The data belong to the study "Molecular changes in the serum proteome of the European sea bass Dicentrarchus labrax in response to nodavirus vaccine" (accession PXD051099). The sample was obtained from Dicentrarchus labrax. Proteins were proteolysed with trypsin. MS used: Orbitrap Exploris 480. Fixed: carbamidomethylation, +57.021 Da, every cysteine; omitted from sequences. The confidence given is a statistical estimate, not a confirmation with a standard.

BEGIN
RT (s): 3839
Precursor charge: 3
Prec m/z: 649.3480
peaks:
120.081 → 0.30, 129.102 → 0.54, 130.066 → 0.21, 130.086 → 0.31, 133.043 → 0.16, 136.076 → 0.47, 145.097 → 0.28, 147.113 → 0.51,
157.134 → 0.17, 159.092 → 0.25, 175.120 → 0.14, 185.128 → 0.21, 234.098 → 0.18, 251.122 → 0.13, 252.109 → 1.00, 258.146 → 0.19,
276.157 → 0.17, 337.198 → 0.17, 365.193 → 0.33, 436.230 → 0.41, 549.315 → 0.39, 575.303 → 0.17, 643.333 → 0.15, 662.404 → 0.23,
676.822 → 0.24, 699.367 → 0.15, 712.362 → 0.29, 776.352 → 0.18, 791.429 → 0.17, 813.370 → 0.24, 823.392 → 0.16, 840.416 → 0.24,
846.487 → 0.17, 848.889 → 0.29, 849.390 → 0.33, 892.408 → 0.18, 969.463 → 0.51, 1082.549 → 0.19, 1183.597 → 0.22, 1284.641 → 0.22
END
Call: GGHLAILTTIEQHEAVEK
P(correct): 0.99
Other candidates: none found
Elemental formula: C85H140N24O28; Mass error: -2.4 ppm; Measured neutral mass: 1945.022 Da; Cleavage: one end was not made by the enzyme
Assigned peaks:
252.109 → b3
129.102 → y1-H2O
147.113 → y1
969.463 → y8
436.230 → b5
549.315 → b6
365.193 → b4
130.086 → y1-NH3
712.362 → y6
840.416 → y7
662.404 → b7
1183.597 → y10
1284.641 → y11
185.128 → internal LA
130.066 → y2-NH3 2+
258.146 → y2-H2O
1082.549 → y9
234.098 → b3-H2O
846.487 → b9-H2O
157.134 → internal LA-CO
575.303 → y5
791.429 → y14 2+
337.198 → a4
276.157 → y2
823.392 → y7-NH3
699.367 → y12 2+